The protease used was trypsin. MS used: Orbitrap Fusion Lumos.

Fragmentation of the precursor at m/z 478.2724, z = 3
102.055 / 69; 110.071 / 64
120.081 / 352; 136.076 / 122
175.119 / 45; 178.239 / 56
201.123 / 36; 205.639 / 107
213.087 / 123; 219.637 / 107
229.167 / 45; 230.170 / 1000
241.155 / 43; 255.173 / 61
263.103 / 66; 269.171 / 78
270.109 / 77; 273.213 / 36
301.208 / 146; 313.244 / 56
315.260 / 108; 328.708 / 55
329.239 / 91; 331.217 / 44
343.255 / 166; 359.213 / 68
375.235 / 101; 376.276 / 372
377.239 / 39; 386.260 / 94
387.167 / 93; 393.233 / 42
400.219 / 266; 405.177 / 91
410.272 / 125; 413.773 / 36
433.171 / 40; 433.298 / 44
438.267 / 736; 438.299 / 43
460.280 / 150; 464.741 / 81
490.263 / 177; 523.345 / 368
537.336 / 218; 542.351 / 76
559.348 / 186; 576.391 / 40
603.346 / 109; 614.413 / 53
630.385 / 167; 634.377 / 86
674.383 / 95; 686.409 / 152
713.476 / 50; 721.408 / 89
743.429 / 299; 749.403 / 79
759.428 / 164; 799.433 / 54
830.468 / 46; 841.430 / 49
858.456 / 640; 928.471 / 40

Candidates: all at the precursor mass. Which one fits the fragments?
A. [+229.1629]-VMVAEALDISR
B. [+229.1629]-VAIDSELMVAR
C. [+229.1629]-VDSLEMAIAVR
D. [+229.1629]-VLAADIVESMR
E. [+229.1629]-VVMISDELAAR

Result: A, [+229.1629]-VMVAEALDISR.

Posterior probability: 0.99
Peak annotations: 175.119 [y1 +R]; 375.235 [y3 +IS]; 490.263 [y4 +D]; 603.346 [y5 +L]; 674.383 [y6 +A]; 329.239 [b1 +[+229.1629]-V]; 460.280 [b2 +M]; 559.348 [b3 +V]; 630.385 [b4 +A]; 759.428 [b5 +E]; 830.468 [b6 +A]; 102.055 [immonium E]; 230.170 [tag ion]